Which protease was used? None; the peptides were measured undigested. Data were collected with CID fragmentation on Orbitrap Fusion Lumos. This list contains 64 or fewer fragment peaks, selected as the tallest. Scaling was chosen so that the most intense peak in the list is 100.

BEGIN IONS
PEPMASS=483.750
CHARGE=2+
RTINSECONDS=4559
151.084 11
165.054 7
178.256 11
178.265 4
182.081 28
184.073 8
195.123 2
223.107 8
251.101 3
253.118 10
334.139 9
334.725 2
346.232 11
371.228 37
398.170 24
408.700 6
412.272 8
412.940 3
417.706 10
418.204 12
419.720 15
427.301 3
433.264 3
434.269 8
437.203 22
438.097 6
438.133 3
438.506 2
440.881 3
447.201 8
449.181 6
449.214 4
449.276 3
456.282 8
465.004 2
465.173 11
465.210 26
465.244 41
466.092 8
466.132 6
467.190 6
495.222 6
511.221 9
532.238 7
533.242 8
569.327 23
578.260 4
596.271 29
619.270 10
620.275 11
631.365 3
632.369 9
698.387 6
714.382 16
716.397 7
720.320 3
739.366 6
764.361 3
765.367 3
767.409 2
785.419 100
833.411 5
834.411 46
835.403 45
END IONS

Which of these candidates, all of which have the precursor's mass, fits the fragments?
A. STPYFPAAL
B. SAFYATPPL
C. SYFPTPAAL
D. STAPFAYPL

Candidate C, SYFPTPAAL.

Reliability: 0.99
Annotation: b8 835.403, y4 371.228, b5 596.271, b3 398.170, y6 569.327, a2 223.107, y7 716.397, b4 495.222, y7-H2O 698.387, b5-H2O 578.260, b2 251.101, b7 764.361
Another precursor seems to contribute: AFDPTSTLL, 2+, precursor 482.75. Ions: b3 334.139, y3 346.232, y4 433.264, b5 532.238, b6 619.270, y6 631.365, b7 720.320